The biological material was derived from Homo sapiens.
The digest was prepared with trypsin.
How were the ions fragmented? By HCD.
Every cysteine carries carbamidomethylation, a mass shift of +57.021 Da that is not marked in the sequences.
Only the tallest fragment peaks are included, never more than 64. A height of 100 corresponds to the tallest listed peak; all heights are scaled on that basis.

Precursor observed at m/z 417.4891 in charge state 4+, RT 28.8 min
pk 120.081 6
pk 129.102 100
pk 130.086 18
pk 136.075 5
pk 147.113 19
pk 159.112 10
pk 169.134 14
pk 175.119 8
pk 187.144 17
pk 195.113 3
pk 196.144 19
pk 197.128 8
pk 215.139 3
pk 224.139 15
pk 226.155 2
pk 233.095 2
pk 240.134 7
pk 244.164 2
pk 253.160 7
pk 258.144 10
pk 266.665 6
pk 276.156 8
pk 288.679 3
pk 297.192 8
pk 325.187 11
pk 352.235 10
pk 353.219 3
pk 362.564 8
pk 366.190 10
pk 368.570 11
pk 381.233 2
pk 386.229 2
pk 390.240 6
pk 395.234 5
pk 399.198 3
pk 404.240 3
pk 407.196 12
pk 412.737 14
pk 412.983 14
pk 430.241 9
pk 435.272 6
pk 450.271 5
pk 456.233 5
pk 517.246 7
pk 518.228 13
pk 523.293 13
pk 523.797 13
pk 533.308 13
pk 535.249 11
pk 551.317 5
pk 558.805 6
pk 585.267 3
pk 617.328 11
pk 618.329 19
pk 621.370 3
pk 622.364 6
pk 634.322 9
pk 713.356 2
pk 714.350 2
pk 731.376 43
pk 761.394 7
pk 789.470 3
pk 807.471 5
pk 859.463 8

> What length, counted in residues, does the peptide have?
The peptide is 15 residues long.

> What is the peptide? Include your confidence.
  [Gln->pyro-Glu]-QLKPTASVKPVQMEK - 90%

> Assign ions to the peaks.
129.102 -> y1-H2O | 731.376 -> y6 | 147.113 -> y1 | 130.086 -> y1-NH3 | 412.983 -> precursor-H2O⁴⁺ | 533.308 -> b5-H2O | 523.797 -> y9²⁺ iso1 | 518.228 -> y4-NH3 | 523.293 -> y9²⁺ | 407.196 -> y3 | 325.187 -> int(PVQ) | 535.249 -> y4 | 258.144 -> y2-H2O | 366.190 -> y6²⁺ | 430.241 -> y7²⁺ | 634.322 -> y5 | 197.128 -> a2 | 276.156 -> y2 | 859.463 -> y7 | 517.246 -> y4-H2O | 622.364 -> b6 | 558.805 -> y10²⁺ | 551.317 -> b5 | 450.271 -> b4 | 353.219 -> b3 | 585.267 -> int(PVQME) | 714.350 -> y6-NH3 | 713.356 -> y6-H2O

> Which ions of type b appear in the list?
b3, b4, b5 and b6.

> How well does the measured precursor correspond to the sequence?
Calculated m/z: 417.4854; error: +8.9 ppm.

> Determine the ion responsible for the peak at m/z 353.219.
m/z 353.219 is identified as b3, representing the first 3 residues (QLK), charge 1+.

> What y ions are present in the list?
y1, y2, y3, y4, y5, y6, y7, y9 and y10.